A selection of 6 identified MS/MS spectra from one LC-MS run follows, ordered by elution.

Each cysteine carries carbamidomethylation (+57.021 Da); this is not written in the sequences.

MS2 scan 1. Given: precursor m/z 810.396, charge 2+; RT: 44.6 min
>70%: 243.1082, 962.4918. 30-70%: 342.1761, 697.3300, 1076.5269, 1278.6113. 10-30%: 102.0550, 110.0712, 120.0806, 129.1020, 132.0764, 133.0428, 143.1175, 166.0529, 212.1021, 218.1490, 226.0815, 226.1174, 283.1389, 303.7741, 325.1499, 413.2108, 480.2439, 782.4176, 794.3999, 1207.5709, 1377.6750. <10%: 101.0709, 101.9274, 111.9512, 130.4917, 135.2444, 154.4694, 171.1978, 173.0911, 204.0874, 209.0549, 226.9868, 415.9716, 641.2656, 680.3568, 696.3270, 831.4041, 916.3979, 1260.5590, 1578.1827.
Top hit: NQVAMNPANTVFDAK (prob. 0.99)
Annotated peaks:
mz,ion
243.1082,b2
962.4918,y9
342.1761,b3
1278.6113,y12
1076.5269,y10
1207.5709,y11
413.2108,b4
226.0815,b2-17
120.0806,Imm-F
480.2439,y4
1377.6750,y13
283.1389,internal-NPA
325.1499,b3-17
129.1020,y1-18
218.1490,y2
794.3999,y7
212.1021,internal-NP
680.3568,y6
101.0709,Imm-Q
641.2656,b6-17

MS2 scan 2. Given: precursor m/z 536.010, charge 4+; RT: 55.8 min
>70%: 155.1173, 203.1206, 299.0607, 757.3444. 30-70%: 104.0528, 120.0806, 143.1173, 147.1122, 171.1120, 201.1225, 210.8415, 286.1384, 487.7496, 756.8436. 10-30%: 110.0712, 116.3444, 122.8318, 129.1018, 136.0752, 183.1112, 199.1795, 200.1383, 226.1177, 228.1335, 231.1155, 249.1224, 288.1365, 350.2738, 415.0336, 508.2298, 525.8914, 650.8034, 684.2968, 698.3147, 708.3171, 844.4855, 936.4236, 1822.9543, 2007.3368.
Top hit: VMGLDLPDGGHLTHGFMTDK (prob. 0.90)
Annotated peaks:
mz,ion
757.3444,y14(2+) 13C
203.1206,a2
756.8436,y14(2+)
286.1384,internal-GLD
120.0806,Imm-F
104.0528,Imm-M
147.1122,y1
650.8034,y12(2+)
288.1365,b3
936.4236,y8
110.0712,Imm-H
708.3171,y13(2+)
129.1018,y1-18
231.1155,b2
698.3147,y6

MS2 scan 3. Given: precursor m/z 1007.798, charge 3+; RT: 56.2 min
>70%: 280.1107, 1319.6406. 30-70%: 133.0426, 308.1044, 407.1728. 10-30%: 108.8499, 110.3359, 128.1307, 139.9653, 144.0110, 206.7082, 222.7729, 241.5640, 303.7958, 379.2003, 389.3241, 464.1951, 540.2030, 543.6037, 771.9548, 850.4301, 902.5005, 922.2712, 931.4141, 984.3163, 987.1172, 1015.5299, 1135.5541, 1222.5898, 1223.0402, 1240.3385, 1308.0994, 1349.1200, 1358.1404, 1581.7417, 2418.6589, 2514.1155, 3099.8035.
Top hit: CFVGINSNYKEETCPSGLDTCSLLEK (prob. 0.90)
Annotated peaks:
mz,ion
280.1107,a2
1319.6406,y12
308.1044,b2
407.1728,b3
133.0426,a1
1135.5541,y10
1308.0994,y23(2+)
850.4301,y7
1223.0402,y21(2+)
1349.1200,y24-17(2+)
464.1951,b4
1222.5898,y11

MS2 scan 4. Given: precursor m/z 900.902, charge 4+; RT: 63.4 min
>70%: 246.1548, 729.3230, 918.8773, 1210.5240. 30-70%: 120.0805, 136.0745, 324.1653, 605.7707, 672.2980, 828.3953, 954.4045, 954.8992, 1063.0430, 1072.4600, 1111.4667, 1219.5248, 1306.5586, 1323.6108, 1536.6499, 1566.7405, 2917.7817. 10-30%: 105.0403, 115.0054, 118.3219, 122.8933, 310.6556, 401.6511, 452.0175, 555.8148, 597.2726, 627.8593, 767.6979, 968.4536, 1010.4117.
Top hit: FLDEHPGGEEVLLEQAGGDATESFEDVGHSSDAR (prob. 0.90)
Annotated peaks:
mz,ion
918.8773,y18(2+)
1210.5240,b11
729.3230,y7
246.1548,y2
954.8992,y19(2+) 13C
120.0805,Imm-F
1323.6108,b12
1536.6499,y14
605.7707,b11(2+)
1306.5586,y12
1072.4600,y10
828.3953,y8
1111.4667,b10
672.2980,y6
1219.5248,y11
954.4045,y19(2+)

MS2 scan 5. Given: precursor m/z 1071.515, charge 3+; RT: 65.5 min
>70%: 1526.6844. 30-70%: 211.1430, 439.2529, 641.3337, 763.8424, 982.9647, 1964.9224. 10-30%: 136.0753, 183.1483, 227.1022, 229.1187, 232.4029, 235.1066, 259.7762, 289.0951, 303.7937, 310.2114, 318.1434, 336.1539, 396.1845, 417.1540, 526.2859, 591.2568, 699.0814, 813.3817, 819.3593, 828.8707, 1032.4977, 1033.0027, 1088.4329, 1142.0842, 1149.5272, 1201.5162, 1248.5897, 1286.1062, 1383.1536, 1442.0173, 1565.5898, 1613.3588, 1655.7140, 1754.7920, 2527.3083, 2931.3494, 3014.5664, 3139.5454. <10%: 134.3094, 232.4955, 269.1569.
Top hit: YATICQQNGIVPIVEPEVLCDGDHSLER (prob. 0.90)
Annotated peaks:
mz,ion
1526.6844,y13
763.8424,y13(2+)
439.2529,internal-PIVE
641.3337,y5
982.9647,y17(2+)
1964.9224,y17
211.1430,internal-PI
310.2114,internal-IVP
813.3817,y7
1201.5162,y10
336.1539,b3
1088.4329,y9
1248.5897,b11
183.1483,internal-PI-28
318.1434,b3-18
1033.0027,y18(2+) 13C
1655.7140,y14
227.1022,internal-EP
417.1540,internal-CQQ
1754.7920,y15
819.3593,y14-18(2+)
1149.5272,b10
136.0753,Imm-Y
1032.4977,y18(2+)
591.2568,b5-18
289.0951,internal-CQ
235.1066,b2
229.1187,internal-VE

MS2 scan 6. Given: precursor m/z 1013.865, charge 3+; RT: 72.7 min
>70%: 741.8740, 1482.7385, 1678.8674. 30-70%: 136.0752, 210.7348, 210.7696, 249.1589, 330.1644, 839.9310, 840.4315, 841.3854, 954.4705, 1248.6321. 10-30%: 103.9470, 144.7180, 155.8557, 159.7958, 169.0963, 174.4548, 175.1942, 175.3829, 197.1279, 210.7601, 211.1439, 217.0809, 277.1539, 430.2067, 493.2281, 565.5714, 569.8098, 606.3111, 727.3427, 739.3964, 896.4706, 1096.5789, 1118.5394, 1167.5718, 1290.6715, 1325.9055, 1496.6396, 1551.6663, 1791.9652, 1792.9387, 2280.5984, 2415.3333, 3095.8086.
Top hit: YISELAGNSTVILPVPAFNVINGGSHAGNK (prob. 0.90)
Annotated peaks:
mz,ion
1678.8674,y17
741.8740,y15(2+)
1482.7385,y15
840.4315,y17(2+) 13C
954.4705,y10
841.3854,y9
249.1589,a2
839.9310,y17(2+)
136.0752,Imm-Y
330.1644,internal-ISE
1248.6321,b12
277.1539,b2
1791.9652,y18
896.4706,y18(2+)
493.2281,b4
606.3111,b5
1167.5718,y12
727.3427,y8
1118.5394,b11-17
430.2067,internal-PAFN
169.0963,internal-PA
1096.5789,y22(2+)
217.0809,internal-SE
211.1439,internal-LP
197.1279,internal-PV

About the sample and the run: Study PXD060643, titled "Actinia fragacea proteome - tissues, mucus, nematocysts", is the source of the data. Sample source (organism): Actinia fragacea. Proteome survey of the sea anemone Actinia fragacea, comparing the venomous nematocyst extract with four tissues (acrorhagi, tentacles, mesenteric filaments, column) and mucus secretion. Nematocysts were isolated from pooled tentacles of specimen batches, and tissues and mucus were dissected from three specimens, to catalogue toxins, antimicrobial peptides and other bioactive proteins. Experimental condition: extract: SDT buffer protein extract, trypsin digest. Enzymatic digestion was performed using trypsin. The measurements were made on Q Exactive HF.